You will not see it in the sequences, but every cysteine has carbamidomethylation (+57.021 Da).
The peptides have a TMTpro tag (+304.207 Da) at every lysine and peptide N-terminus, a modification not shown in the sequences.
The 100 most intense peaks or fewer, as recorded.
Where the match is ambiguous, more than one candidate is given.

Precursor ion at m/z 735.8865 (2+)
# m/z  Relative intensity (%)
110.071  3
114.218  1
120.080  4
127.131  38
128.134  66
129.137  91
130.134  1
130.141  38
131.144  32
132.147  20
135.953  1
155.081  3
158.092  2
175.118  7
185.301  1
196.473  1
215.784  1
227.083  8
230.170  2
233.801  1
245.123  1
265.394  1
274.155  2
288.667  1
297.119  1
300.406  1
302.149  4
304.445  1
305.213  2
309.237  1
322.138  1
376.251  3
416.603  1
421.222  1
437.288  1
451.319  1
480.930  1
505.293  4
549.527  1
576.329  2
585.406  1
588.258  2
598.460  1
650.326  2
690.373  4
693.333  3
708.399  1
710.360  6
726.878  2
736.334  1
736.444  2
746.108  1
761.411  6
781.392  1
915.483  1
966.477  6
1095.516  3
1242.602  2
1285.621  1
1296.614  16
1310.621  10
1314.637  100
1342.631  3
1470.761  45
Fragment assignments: y1+ at 175.118 | y6+ at 710.360 | y7+ at 781.392 | y9+ at 966.477 | y10+ at 1095.516 | b1+ at 376.251 | b2+ at 505.293 | b3+ at 576.329 | b4+ at 690.373 | b5+ at 761.411 | b7+ at 915.483 | y1-NH3+ at 158.092 | y2-NH3+ at 245.123 | y6-NH3+ at 693.333 | precursor-H2O++ at 726.878 | precursor+ at 1470.761 | Imm-F at 120.080 | whole tag at 305.213 | tag reporter at 127.131 | tag reporter at 128.134 | tag reporter at 129.137 | tag reporter at 130.134 | tag reporter at 130.141 | tag reporter at 131.144 | tag reporter at 132.147
Rank 1: AEANAPGFFSR, secure
Modifications: only the fixed ones; Elemental formula: C60[13C]7H100N16[15N]2O19; Calculated monoisotopic mass: 1469.7588 Da; Cleavages seen: 7 of 10; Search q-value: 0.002; Measured neutral mass: 1469.758 Da

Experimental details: The sample was digested using trypsin. Measurements were performed with Orbitrap Exploris 480 as the instrument. Fragment m/z values are singly charged equivalents where a charge could be assigned, and as recorded otherwise.